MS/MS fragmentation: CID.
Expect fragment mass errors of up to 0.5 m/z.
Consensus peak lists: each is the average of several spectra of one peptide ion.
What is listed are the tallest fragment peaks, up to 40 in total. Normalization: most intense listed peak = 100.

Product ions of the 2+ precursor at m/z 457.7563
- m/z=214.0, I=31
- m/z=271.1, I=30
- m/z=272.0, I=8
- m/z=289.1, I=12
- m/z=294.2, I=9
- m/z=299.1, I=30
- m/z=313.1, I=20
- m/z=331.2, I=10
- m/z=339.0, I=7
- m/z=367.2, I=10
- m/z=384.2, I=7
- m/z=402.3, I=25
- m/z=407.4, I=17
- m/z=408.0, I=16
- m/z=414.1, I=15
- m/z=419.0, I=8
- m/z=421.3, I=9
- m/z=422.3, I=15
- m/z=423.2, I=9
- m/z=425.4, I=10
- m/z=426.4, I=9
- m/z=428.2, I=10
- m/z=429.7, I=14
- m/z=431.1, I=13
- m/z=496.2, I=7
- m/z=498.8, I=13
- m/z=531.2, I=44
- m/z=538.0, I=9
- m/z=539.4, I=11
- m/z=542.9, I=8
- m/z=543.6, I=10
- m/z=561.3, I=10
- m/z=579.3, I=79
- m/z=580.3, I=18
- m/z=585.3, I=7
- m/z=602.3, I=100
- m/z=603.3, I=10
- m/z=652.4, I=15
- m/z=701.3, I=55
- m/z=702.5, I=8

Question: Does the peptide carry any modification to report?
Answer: No, there is none to report.

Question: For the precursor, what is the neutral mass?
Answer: That works out to 913.498 Da: (m/z − 1.00728) × 2.

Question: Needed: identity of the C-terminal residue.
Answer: R, arginine.

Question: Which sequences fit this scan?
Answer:
1. VNVAELNR - 99%

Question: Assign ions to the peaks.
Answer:
  602.3 y5
  701.3 y6
  531.2 y4
  214.0 b2
  271.1 y2-H2O
  402.3 y3
  313.1 b3
  289.1 y2
  367.2 b4-NH3
  603.3 y5 isotope
  585.3 y5-NH3
  496.2 b5-NH3

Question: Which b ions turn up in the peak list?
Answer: b2 and b3.

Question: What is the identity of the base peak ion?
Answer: Peak m/z 602.3 -> y5: the last 5 residues (AELNR), charge 1+.